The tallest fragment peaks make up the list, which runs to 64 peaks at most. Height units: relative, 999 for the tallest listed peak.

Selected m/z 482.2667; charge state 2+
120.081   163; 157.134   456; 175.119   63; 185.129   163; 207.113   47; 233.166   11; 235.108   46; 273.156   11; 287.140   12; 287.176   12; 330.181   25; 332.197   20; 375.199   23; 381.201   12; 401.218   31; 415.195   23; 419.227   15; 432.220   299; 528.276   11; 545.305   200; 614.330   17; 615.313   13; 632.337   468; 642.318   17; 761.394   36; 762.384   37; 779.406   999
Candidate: AIFSLGAER, 0.99
Precursor error: +0.3 ppm
Cleavages seen: 6 of 8
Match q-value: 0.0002
Protein: Cytochrome b561 isoform X1 (LOC113505853, A0A7E5WUI1)
Position in protein: 250-258
Stretches of unproven order: A1-I2, A7-E8
Fragment annotation: {"120.081": "imm F", "157.134": "a2", "175.119": "y1", "185.129": "b2", "207.113": "internal FS-CO", "235.108": "internal FS", "273.156": "y5++", "332.197": "b3", "375.199": "y3", "381.201": "y7-H2O++", "401.218": "b4-H2O", "415.195": "y4-NH3", "419.227": "b4", "432.220": "y4", "528.276": "y5-NH3", "545.305": "y5", "614.330": "y6-H2O", "615.313": "y6-NH3", "632.337": "y6", "761.394": "y7-H2O", "762.384": "y7-NH3", "779.406": "y7"}

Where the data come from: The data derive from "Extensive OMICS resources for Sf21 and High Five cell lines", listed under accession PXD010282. Organisms in this study: Spodoptera frugiperda and Trichoplusia ni. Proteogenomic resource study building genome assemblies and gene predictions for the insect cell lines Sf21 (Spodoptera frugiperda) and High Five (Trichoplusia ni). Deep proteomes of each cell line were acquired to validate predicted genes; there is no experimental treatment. Sample conditions: strain: High Five; material: cells; extract: tryptic peptides, high pH reversed-phase prefractionated; method: MaxQuant Andromeda peak list, HCD FTMS. Protease for the digest: trypsin. Charge deconvolution was applied to those fragments whose charge was readable.